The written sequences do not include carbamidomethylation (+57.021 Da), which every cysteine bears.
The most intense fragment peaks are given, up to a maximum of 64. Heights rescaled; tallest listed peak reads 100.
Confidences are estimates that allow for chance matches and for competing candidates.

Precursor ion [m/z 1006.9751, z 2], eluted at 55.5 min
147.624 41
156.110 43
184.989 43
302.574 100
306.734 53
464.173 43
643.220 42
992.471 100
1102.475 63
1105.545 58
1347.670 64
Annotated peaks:
y9 992.47
y10 +I 1105.55
y13 +GNA 1347.67
Candidate: AISYACGNAIVCDDLATAK
Estimated probability: 0.60
Lower-ranked matches: other (prob. 0.40)
Measured neutral mass: 2011.936 Da

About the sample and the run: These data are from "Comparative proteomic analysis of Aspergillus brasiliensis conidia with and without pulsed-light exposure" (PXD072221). Sample: Aspergillus brasiliensis CBS 101740. The sample: strain: CBS 101740; material: conidia; treatment: untreated control; dose: 0 J/cm2. Digestion was done with trypsin. Spectrometer: Q Exactive HF.